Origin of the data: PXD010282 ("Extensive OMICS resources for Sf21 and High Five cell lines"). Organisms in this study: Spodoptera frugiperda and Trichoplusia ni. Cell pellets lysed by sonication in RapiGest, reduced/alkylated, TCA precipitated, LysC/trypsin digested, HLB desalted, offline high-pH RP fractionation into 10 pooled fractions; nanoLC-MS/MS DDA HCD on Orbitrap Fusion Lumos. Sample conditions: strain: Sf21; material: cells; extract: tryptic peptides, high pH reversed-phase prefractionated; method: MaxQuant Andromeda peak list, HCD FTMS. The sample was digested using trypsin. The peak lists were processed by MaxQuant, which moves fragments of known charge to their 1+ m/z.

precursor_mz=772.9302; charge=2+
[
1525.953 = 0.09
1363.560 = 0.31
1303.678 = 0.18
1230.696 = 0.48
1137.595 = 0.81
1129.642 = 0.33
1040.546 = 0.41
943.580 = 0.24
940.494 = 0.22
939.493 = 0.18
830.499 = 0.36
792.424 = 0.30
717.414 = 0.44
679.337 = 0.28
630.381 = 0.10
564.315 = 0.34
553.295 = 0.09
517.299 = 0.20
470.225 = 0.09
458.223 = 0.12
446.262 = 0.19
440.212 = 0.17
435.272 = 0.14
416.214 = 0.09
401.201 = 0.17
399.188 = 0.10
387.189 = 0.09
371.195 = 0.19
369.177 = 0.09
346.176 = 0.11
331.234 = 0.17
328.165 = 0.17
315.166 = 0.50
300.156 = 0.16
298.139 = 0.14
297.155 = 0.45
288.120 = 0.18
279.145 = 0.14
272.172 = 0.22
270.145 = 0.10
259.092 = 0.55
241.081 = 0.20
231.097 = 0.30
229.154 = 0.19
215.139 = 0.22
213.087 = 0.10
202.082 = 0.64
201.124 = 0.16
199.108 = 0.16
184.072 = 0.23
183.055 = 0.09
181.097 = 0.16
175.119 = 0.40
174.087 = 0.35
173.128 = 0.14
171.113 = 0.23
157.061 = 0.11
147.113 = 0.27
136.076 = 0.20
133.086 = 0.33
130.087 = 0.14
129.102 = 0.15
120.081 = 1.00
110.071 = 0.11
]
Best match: NSITGEIISLADAIK (confidence 0.99)
Monoisotopic mass: 1543.8457 Da | Precursor mass error: +0.1 ppm | Order not shown by the fragments: N1-S2, G5-E6, A13-I14
Explained peaks:
[
1525.953 = 0.09 = n/a
1363.560 = 0.31 = n/a
1303.678 = 0.18 = n/a
1230.696 = 0.48 = y12+
1137.595 = 0.81 = n/a
1129.642 = 0.33 = y11+
1040.546 = 0.41 = n/a
943.580 = 0.24 = y9+
940.494 = 0.22 = n/a
939.493 = 0.18 = n/a
830.499 = 0.36 = y8+
792.424 = 0.30 = n/a
717.414 = 0.44 = y7+
679.337 = 0.28 = n/a
630.381 = 0.10 = y6+
564.315 = 0.34 = n/a
553.295 = 0.09 = n/a
517.299 = 0.20 = y5+
470.225 = 0.09 = n/a
458.223 = 0.12 = n/a
446.262 = 0.19 = y4+
440.212 = 0.17 = n/a
435.272 = 0.14 = n/a
416.214 = 0.09 = b4+
401.201 = 0.17 = internal ITGE
399.188 = 0.10 = b4-NH3+
387.189 = 0.09 = internal SLAD
371.195 = 0.19 = internal LADA
369.177 = 0.09 = n/a
346.176 = 0.11 = n/a
331.234 = 0.17 = y3+
328.165 = 0.17 = n/a
315.166 = 0.50 = b3+
300.156 = 0.16 = internal GEI
298.139 = 0.14 = b3-NH3+
297.155 = 0.45 = b3-H2O+
288.120 = 0.18 = internal TGE
279.145 = 0.14 = n/a
272.172 = 0.22 = n/a
270.145 = 0.10 = n/a
259.092 = 0.55 = n/a
241.081 = 0.20 = n/a
231.097 = 0.30 = n/a
229.154 = 0.19 = n/a
215.139 = 0.22 = n/a
213.087 = 0.10 = n/a
202.082 = 0.64 = b2+
201.124 = 0.16 = n/a
199.108 = 0.16 = n/a
184.072 = 0.23 = b2-H2O+
183.055 = 0.09 = n/a
181.097 = 0.16 = n/a
175.119 = 0.40 = n/a
174.087 = 0.35 = a2+
173.128 = 0.14 = n/a
171.113 = 0.23 = n/a
157.061 = 0.11 = n/a
147.113 = 0.27 = y1+
136.076 = 0.20 = n/a
133.086 = 0.33 = n/a
130.087 = 0.14 = y1-NH3+
129.102 = 0.15 = y1-H2O+
120.081 = 1.00 = n/a
110.071 = 0.11 = n/a
]